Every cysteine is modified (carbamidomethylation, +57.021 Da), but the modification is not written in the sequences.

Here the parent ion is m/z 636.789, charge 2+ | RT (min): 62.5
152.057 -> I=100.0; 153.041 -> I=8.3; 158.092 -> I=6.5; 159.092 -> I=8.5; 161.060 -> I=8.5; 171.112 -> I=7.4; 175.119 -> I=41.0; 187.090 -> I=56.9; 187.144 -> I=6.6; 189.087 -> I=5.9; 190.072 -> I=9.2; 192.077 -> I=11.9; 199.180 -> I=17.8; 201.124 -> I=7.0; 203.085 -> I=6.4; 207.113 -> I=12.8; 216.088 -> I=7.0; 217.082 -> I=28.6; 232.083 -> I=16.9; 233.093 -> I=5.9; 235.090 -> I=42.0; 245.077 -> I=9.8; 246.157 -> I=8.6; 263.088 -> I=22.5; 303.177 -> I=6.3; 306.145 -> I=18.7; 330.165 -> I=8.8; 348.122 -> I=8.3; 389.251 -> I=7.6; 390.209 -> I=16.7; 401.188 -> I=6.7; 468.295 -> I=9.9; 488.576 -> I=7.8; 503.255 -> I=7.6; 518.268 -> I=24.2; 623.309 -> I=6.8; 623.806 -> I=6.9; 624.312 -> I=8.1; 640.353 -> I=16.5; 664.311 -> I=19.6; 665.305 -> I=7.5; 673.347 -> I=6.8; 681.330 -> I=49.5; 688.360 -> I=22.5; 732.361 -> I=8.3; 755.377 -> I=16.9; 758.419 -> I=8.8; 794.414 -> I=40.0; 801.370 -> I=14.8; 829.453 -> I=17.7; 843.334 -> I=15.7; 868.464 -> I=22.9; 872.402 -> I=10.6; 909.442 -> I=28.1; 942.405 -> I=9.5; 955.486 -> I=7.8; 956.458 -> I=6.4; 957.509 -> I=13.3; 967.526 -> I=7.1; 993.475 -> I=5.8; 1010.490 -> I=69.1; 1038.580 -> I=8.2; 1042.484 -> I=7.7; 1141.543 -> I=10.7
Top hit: MMTDLYQSQR [secure]
Modifications: none; Theoretical neutral mass: 1271.5638 Da; Matched intensity: 37%; Bonds covered: 8 of 9; Protein's organism: Ruegeria pomeroyi; Measured neutral mass: 1271.563 Da; Residues whose order the peaks leave open: none
Annotated peaks: 158.092 [y1-NH3], 175.119 [y1], 235.090 [a2], 245.077 [b2-H2O], 263.088 [b2], 303.177 [y2], 330.165 [internal TDL], 348.122 [internal MTD], 390.209 [y3], 518.268 [y4], 664.311 [y5-NH3], 681.330 [y5], 794.414 [y6], 909.442 [y7], 1010.490 [y8]

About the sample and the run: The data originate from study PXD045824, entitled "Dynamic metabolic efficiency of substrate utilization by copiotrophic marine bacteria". Organisms in this study: Alteromonas macleodii and Ruegeria pomeroyi DSS-3. Sample details: strain: DSS-3; material: cells; medium: glucose + acetate. Protein digestion was performed with trypsin. MS instrument: Orbitrap Fusion.